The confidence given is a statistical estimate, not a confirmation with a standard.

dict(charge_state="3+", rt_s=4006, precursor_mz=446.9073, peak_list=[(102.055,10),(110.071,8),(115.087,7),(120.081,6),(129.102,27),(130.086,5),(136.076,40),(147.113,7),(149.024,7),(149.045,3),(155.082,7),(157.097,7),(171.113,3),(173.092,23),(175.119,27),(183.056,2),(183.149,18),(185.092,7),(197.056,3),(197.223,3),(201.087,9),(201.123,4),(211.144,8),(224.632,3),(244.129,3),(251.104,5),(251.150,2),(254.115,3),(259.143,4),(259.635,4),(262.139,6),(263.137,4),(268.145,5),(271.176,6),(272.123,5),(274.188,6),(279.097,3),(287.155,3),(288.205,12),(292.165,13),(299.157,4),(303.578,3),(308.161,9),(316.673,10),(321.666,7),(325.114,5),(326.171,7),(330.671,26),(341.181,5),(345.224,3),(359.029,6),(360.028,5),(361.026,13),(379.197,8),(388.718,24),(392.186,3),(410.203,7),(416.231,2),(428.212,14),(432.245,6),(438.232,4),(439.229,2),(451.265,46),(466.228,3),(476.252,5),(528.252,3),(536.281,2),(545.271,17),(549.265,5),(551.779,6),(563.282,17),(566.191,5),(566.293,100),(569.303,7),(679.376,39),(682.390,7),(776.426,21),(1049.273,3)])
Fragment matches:
175.119: y_1 +R
288.205: y_2 +L
451.265: y_3 +Y
566.293: y_4 +D
679.376: y_5 +L
776.426: y_6 +P
388.718: y_6^2
292.165: b_2 +YK
379.197: b_3 +S
476.252: b_4 +P
563.282: b_5 +S
330.671: b_6^2 +P
271.176: y_2-NH3
549.265: y_4-NH3
545.271: b_5-H2O
321.666: b_6-H2O^2
157.097: int SP-CO
183.149: int PL-CO
185.092: int SP
211.144: int PL
251.104: int DY-CO
254.115: int SPS-H2O
272.123: int SPS
279.097: int DY
326.171: int PLD
136.076: immonium Y
Candidates:
#1 YKSPSPLDYLR, secure
Mods: none
Error: +1.6 ppm
Intensity explained: 61%
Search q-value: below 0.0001
From protein: Kynurenine 3-monooxygenase (KMO, A0A3Q1M294)
Location: 444-454
Organism: Bos taurus
Neutral mass: 1337.700 Da
Order not shown by the fragments: Y1-K2

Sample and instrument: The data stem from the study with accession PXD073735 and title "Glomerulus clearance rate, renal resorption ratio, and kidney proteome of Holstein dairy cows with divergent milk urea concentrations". Species sampled: Bos taurus. Sample details: strain: German Holstein; material: kidney cortex and medulla; medium: total mixed ration, 15% crude protein. The digestion used trypsin. Acquired on Q Exactive HF.